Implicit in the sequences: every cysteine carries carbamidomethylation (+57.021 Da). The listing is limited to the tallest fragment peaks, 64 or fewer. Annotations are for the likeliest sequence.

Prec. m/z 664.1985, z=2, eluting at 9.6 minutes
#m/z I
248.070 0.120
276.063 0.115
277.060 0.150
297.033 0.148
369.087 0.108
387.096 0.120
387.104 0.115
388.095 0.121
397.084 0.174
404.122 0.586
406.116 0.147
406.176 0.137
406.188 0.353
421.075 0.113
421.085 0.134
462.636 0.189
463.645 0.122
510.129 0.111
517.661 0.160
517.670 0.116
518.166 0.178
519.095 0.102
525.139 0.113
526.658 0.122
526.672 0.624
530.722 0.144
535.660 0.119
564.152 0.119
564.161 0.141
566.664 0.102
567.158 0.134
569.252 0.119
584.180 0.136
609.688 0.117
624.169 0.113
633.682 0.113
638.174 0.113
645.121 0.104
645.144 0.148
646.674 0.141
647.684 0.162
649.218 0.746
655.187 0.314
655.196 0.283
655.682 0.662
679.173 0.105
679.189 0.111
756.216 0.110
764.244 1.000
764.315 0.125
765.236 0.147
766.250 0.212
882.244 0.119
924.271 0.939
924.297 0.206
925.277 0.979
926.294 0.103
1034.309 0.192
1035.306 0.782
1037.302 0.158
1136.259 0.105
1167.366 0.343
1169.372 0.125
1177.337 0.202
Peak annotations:
406.188: y3
649.218: y4
764.244: y5
924.271: y6
462.636: y6++
526.672: y7++
1167.366: y8
584.180: y8++
276.063: b2
404.122: b3
564.152: b4
679.189: b5
1034.309: y7-H2O
1035.306: y7-NH3
517.661: y7-H2O++
518.166: y7-NH3++
387.096: b3-NH3
1136.259: b8-NH3
248.070: a2
655.196: p-H2O++
655.682: p-NH3++
519.095: int(CDY(ph))
925.277: y6 iso1
Hits:
1. CDQCDY(ph)ACR, probability 99%
Modified residues: phosphorylation on Y6
Precursor error: -0.3 ppm
Intensity explained: 61%
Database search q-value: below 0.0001
Organism: Homo sapiens
Observed mass: 1326.382 Da
Order not fixed by the main ion series: A7-R9

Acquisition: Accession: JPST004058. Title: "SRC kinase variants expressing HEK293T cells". The analysed material came from Homo sapiens. Sample details: strain: HEK293T; material: cell lysate; extract: TiO2 phosphopeptide enrichment. For digestion, trypsin was used.